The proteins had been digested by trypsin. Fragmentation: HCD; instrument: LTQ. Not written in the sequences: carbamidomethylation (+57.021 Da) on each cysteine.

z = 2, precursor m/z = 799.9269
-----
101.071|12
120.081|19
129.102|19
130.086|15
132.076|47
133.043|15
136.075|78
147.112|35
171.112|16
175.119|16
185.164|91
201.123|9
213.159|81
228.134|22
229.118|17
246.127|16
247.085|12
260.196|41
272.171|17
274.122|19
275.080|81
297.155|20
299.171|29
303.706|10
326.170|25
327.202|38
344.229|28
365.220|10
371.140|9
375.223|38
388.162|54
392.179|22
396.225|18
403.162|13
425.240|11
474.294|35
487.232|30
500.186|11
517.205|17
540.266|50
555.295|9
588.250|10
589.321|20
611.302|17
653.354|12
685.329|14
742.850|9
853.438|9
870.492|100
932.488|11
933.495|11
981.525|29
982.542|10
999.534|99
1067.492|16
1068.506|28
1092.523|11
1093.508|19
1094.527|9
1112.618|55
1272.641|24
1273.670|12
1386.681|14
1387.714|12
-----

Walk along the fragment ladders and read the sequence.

The precursor, m/z 799.9269 with charge state 2+, has neutral mass 1597.839 Da.

y-ion series, C-terminus onward, starting at 19.018 (water plus a proton):
y1 147.112: +128.094 = K
y2 260.196: +113.084 = L/I
y3 375.223: +115.027 = D
y4 474.294: +99.071 = V
y5 589.321: +115.027 = D
y ion 870.492: +281.171 = an unresolved gap
y ion 999.534: +129.042 = E
y ion 1112.618: +113.084 = L/I
y ion 1272.641: +160.023 = C(+57.02)
y ion 1386.681: +114.040 = N
The gap from the last y ion to the whole peptide (MH+) is 212.17, which corresponds to a gap, perhaps L/I + V

b fragments, read from the N-terminus, starting with one proton (1.007):
b2 213.159: +212.152 = a gap, perhaps L/I + V
b3 327.202: +114.043 = N
b4 487.232: +160.030 = C(+57.02)

Result: <gap 212.152>NCLE<gap 281.171>DVDLK, incomplete where a mass is shown. Each L may be isoleucine.

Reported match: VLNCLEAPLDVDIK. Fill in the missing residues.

VL accounts for the 212.152 gap (calc. 212.152).
APL accounts for the 281.171 gap (calc. 281.174).
Calculated mass 1597.839 Da; observed 1597.839 Da.

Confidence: confident, 99%
Interpreted peaks: [(870.492, "y8"), (999.534, "y9"), (185.164, "a2"), (213.159, "b2"), (275.080, "int NC"), (1112.618, "y10"), (388.162, "int LNC"), (540.266, "int PLDVD"), (260.196, "y2"), (375.223, "y3"), (327.202, "b3"), (474.294, "y4"), (147.112, "y1"), (487.232, "b4"), (981.525, "y9-H2O"), (326.170, "int PLD"), (1272.641, "y11"), (228.134, "int LN"), (589.321, "y5"), (274.122, "int CL"), (129.102, "y1-H2O"), (517.205, "int NCLE"), (229.118, "int LD"), (246.127, "int CL-CO"), (133.043, "imm(C(cam))"), (130.086, "y1-NH3"), (685.329, "y12-NH3^2"), (1386.681, "y12"), (403.162, "int CLE"), (653.354, "int PLDVDI"), (247.085, "int NC-CO"), (425.240, "int PLDV"), (201.123, "int LD-CO")]